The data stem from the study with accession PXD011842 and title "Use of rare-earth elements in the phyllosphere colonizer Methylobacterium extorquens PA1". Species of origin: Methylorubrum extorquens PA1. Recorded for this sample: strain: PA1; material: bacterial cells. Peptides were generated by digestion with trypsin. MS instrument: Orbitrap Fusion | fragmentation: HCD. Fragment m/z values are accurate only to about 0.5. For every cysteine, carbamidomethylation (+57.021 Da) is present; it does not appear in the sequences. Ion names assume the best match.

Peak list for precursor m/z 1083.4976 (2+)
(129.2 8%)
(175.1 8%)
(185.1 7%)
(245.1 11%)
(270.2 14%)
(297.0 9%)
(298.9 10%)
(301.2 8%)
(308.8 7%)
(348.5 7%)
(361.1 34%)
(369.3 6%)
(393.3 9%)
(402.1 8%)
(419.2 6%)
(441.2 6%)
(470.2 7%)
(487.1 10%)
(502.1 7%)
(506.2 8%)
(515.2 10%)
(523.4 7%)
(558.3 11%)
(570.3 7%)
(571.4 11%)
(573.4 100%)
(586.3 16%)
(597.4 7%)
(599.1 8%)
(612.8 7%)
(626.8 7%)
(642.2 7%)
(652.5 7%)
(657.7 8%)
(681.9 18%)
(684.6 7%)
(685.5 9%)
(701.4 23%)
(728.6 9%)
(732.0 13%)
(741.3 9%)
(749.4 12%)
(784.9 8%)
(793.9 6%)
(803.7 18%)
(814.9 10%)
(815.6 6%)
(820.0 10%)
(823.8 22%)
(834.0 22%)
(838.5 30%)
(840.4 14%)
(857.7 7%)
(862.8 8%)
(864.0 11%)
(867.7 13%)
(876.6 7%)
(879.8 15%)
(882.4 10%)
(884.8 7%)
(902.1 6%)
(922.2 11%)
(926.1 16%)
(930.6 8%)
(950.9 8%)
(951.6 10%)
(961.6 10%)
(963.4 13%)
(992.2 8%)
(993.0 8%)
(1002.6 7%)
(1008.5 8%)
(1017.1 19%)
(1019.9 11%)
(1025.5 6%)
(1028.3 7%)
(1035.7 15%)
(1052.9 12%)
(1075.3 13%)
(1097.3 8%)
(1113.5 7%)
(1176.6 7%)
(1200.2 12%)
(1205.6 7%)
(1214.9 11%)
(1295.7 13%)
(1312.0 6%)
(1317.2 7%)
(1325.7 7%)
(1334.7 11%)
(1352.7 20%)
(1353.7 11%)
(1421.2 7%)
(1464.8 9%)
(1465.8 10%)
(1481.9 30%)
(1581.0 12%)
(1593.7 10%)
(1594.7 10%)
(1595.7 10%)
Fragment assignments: 175.1 is y1; 361.1 is y3; 573.4 is y5; 701.4 is y6; 838.5 is y7; 951.6 is y8; 1295.7 is y11; 1352.7 is y12; 1481.9 is y13; 1581.0 is y14; 926.1 is y17++; 961.6 is y18++; 245.1 is b2; 487.1 is b5; 586.3 is b6; 685.5 is b7; 1465.8 is b14; 1593.7 is b15; 1334.7 is y12-H2O; 1464.8 is y13-NH3; 470.2 is b5-NH3; 558.3 is a6; 1353.7 is y12 isotope; 1594.7 is b15 isotope
ID: DEAGNVVEGGWTLHQPDGER - 0.99
Mods: none
Molecular formula: C91H136N28O34
Bond coverage: 13 of 19
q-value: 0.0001